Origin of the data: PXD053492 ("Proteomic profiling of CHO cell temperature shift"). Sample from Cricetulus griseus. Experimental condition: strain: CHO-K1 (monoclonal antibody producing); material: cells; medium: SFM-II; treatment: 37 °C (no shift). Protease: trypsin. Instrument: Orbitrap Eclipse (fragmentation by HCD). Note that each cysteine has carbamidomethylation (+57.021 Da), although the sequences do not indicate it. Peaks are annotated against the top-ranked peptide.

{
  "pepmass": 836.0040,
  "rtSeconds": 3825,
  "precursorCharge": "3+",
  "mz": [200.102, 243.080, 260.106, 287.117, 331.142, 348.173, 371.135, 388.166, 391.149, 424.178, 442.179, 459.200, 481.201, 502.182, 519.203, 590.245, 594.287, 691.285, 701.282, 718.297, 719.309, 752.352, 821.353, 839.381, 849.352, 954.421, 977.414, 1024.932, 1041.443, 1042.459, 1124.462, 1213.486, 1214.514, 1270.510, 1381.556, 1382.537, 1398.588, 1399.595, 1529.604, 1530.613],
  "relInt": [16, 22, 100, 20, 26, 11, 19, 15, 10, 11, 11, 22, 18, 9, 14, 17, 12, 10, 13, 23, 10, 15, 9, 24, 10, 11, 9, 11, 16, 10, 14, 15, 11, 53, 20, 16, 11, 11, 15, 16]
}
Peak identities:
m/z 287.117: y2 +HM
m/z 424.178: y3 +H
m/z 481.201: y4 +G
m/z 594.287: y5 +L
m/z 348.173: y6++ +T
m/z 752.352: y7 +G
m/z 839.381: y8 +S
m/z 954.421: y9 +D
m/z 1041.443: y10 +S
m/z 1213.486: y12 +GD
m/z 1270.510: y13 +G
m/z 1398.588: y14 +Q
m/z 1529.604: y15 +M
m/z 260.106: b2 +MQ
m/z 331.142: b3 +A
m/z 459.200: b4 +Q
m/z 590.245: b5 +M
m/z 718.297: b6 +Q
m/z 849.352: b7 +M
m/z 977.414: b8 +Q
m/z 1381.556: y14-NH3
m/z 691.285: y14-NH3++
m/z 243.080: b2-NH3
m/z 442.179: b4-NH3
m/z 701.282: b6-NH3
m/z 821.353: a7
m/z 200.102: int(QA)
m/z 388.166: int(QMQ)
m/z 391.149: int(MQM)
m/z 519.203: int(QMQM)
m/z 1399.595: y14 isotope
m/z 1530.613: y15 isotope
Match: MQAQMQMQMQGGDSDSGTLGHHM (secure)
PTMs: none | Molecular formula: C97H156N32O36S5 | Intensity explained: 86% | Protein match: Septin (Septin2, A0A8C2LWT2) | Position in protein: 339-361 | Protein's organism: Cricetulus griseus | Measured neutral mass: 2504.990 Da | Residues whose order the peaks leave open: M1-Q2, G12-D13, H22-M23